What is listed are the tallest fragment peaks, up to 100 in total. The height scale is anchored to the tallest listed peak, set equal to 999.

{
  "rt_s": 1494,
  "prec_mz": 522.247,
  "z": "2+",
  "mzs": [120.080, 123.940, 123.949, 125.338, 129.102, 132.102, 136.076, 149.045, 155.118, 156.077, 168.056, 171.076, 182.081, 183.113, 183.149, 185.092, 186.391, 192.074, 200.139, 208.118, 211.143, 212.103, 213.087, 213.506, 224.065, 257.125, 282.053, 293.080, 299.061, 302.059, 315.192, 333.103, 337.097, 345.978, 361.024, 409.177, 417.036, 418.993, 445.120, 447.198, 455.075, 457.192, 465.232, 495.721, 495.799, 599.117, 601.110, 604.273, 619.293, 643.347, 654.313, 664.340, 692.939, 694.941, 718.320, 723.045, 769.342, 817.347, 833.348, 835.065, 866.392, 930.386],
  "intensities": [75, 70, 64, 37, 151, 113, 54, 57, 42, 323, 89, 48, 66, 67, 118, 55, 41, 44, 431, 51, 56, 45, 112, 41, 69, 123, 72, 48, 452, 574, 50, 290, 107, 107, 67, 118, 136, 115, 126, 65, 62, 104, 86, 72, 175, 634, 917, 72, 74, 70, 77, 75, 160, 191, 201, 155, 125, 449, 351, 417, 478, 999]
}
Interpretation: LPDNTM(ox)VTH [99%]
Modified residues: oxidation on M6
Bonds covered: 6 of 8
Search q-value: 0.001
Protein match: Serine/threonine-protein phosphatase 6 regulatory subunit 2 (PPP6R2, O75170)
Species: Homo sapiens
Order taken from the database: T5-V7
Matched peaks:
156.077	y1
183.149	a2
211.143	b2
257.125	y2
457.192	y8-17^2+
604.273	y5
718.320	y6
769.342	b7-18
833.348	y7
930.386	y8

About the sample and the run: Organism(s): Homo sapiens. Sample conditions: strain: C1R.B*35:01; material: B-lymphoblastoid cells; genotype: transfected with HLA-B*35:01; treatment: uninfected; extract: HLA class I peptides immunopurified with W6/32 antibody; fraction: pool 9. The peptides were not produced by a protease digestion step. The mass spectrometer was Q Exactive.